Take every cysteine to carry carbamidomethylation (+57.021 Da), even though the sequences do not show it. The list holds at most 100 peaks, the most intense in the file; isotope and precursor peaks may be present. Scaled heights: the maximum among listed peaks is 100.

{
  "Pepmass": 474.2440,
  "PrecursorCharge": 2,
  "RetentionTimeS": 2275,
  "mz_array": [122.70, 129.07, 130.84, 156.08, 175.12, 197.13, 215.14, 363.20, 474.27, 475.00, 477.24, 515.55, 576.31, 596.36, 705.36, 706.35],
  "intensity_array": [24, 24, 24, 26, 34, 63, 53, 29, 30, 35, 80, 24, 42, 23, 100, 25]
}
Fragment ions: 175.12 -> y1 | 363.20 -> y3 | 477.24 -> y4 | 576.31 -> y5 | 705.36 -> y6 | 215.14 -> a2 | 706.35 -> y6 iso1
Assignment: EIEVNTSR - 0.99
Calculated monoisotopic mass: 946.4720 Da; Precursor mass error: +1.6 ppm; Intensity explained: 57%; Cleavages seen: 5 of 7; Observed mass: 946.473 Da

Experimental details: Sample details: organism: Nicotiana benthamiana. Protein cleavage by trypsin. The measurements used Orbitrap Exploris 480 as the mass spectrometer and HCD for fragmentation.